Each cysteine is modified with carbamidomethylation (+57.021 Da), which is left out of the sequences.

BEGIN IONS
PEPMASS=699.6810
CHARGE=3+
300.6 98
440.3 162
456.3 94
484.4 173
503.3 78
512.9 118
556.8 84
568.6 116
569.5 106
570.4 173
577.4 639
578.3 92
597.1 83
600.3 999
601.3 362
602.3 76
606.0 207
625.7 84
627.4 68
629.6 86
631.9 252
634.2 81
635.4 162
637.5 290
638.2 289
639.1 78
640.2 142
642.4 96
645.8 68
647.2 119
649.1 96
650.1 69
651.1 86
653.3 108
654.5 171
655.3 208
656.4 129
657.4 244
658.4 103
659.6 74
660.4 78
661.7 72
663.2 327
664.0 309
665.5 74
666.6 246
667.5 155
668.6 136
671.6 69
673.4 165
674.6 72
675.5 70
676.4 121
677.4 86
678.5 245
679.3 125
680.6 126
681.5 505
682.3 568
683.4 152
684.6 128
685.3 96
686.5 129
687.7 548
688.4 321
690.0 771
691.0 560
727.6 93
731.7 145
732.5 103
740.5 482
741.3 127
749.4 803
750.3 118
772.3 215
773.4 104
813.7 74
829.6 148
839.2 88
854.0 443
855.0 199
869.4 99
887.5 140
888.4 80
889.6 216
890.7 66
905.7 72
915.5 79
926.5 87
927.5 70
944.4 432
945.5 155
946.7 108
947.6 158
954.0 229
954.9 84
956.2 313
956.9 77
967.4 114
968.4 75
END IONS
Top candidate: VSPRPSTNQGEGDATPTNIR
Estimated confidence: firm
PTMs: none
Precursor error: -1.7 ppm
Intensity explained: 33%
Protein: PH domain-containing protein (A0A8W8KIV9)
Protein positions: 489-508
Species: Magallana gigas
Order taken from the database: V1-S2, P3-R4, P5-Q9, A14-T15, T17-N18, I19-R20
Assigned peaks:
  503.3 y4+
  600.3 y5+
  772.3 y7+
  887.5 y8+
  944.4 y9+
  829.6 y16++
  956.2 y18++
  440.3 b4+
  967.4 b9+
  484.4 b9++
  512.9 b10++
  577.4 b11++
  606.0 b12++
  663.2 b13++
  749.4 b15++
  905.7 b18++
  740.5 b15-H2O++
  601.3 y5+ isotope
  773.4 y7+ isotope
  888.4 y8+ isotope
  945.5 y9+ isotope
  968.4 b9+ isotope

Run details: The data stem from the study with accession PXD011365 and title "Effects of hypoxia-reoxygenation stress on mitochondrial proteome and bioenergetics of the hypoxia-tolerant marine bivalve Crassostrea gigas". organism=Magallana gigas. Experimental condition: material: gill mitochondria; extract: phosphoprotein-enriched mitochondrial proteins. Peptides were generated by digestion with trypsin. Fragment m/z values are accurate only to about 0.5.